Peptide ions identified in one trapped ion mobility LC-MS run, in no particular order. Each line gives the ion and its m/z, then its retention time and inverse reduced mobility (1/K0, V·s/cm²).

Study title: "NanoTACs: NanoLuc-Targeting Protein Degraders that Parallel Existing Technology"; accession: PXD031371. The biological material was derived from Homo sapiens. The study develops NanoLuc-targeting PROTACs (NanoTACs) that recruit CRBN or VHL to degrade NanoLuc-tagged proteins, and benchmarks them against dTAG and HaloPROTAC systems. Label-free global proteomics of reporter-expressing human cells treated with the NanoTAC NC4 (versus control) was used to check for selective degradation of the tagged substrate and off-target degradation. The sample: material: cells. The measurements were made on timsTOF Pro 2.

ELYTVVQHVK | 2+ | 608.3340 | 50.5 min | 0.933
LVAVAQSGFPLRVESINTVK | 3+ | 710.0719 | 88.6 min | 0.873
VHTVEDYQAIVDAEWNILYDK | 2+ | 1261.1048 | 107.1 min | 1.332
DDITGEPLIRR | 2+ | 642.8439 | 55.3 min | 0.909
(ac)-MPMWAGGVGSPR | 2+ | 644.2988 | 36.1 min | 0.903
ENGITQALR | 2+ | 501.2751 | 46.3 min | 0.825
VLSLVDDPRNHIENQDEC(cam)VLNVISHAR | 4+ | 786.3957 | 93.0 min | 0.989
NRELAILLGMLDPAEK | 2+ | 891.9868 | 107.6 min | 1.089
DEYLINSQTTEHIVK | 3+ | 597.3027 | 68.0 min | 0.868
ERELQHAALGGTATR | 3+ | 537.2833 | 36.8 min | 0.814
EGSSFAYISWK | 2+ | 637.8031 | 83.1 min | 0.877
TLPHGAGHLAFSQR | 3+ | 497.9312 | 45.4 min | 0.807
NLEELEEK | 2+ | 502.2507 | 45.7 min | 0.820
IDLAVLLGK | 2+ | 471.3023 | 96.3 min | 0.811
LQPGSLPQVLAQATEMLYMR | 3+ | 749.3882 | 116.0 min | 0.992